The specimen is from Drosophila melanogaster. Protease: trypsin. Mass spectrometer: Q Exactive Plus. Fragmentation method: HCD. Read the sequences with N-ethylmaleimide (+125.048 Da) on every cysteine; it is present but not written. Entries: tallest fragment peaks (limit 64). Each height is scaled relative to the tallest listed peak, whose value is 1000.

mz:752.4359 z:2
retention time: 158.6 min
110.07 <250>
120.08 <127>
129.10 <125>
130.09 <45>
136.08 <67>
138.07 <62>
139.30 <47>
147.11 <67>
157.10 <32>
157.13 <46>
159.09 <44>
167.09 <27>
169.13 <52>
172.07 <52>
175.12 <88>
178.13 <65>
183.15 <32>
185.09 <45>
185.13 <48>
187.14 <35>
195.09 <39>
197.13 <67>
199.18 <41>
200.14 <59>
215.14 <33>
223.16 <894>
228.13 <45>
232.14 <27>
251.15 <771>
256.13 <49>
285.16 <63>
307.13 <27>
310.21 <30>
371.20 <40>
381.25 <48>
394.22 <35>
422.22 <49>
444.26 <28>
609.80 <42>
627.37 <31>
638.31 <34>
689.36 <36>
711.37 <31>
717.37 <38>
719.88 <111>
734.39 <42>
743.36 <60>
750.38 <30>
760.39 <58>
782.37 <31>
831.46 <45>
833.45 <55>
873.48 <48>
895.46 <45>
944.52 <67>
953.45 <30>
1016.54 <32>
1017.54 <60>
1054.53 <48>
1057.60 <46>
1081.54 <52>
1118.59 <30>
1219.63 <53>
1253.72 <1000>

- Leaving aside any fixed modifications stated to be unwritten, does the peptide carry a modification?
  No, none to report.

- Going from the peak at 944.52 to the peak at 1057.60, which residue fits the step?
  A gap of 113.08 fits leucine or isoleucine (L/I), residue mass 113.08.

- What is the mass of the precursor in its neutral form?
  By the relation M = (m/z − 1.00728) × 2, M is 1502.857 Da.

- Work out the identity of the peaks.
  175.12 = y1 | 689.36 = y6 | 760.39 = y7 | 873.48 = y8 | 944.52 = y9 | 1057.60 = y10 | 1253.72 = y12 | 627.37 = y12 2+ | 251.15 = b2 | 223.16 = a2 | 157.13 = internal-LA-CO | 169.13 = internal-PV-CO | 185.13 = internal-LA | 197.13 = internal-PV | 200.14 = internal-IN-CO | 228.13 = internal-IN | 310.21 = internal-IPV | 381.25 = internal-PVLA | 110.07 = imm(H)

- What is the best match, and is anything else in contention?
  HIPVLAIASAINER, confident

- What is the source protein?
  Dual E2 ubiquitin-conjugating enzyme/E3 ubiquitin-protein ligase BIRC6 (Bruce, A0A0B4KG50), residues 207 to 220.

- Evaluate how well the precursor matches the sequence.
  The theoretical m/z is 752.4357, which gives an error of +0.2 ppm.

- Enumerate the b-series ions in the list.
  b2.